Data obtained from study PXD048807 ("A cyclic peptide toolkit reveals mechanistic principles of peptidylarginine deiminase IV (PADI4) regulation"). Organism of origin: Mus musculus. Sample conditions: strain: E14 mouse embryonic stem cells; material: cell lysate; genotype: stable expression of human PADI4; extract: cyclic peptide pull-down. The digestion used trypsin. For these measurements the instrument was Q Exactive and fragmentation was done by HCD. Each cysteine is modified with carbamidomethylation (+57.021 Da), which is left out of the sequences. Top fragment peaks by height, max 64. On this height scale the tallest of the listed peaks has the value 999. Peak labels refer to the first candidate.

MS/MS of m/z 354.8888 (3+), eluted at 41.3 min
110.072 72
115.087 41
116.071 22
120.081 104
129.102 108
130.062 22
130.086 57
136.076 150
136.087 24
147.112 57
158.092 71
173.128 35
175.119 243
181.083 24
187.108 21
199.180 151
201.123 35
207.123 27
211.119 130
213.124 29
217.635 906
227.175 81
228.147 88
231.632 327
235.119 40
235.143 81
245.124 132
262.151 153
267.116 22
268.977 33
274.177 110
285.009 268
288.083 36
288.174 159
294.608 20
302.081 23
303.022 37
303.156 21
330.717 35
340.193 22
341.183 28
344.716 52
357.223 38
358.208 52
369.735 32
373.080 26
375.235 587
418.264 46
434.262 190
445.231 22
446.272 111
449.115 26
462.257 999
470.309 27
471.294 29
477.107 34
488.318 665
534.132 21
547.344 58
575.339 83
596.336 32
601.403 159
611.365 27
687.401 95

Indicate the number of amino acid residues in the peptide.
Residues: 9.

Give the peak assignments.
110.072 -> imm(H), 158.092 -> y1-NH3, 173.128 -> internal LS-CO, 175.119 -> y1, 199.180 -> internal LL-CO, 201.123 -> internal LS, 207.123 -> internal PH-CO, 211.119 -> b2-NH3, 227.175 -> internal LL, 228.147 -> b2, 231.632 -> b4++, 235.119 -> internal PH, 245.124 -> y2-NH3, 262.151 -> y2, 288.174 -> b5++, 344.716 -> b6++, 357.223 -> y3-H2O, 358.208 -> y3-NH3, 369.735 -> y6++, 375.235 -> y3, 418.264 -> y7++, 434.262 -> a4, 445.231 -> b4-NH3, 462.257 -> b4, 470.309 -> y4-H2O, 471.294 -> y4-NH3, 488.318 -> y4, 547.344 -> a5, 575.339 -> b5, 601.403 -> y5

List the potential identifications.
ARPHLLLSR
ID confidence: very strong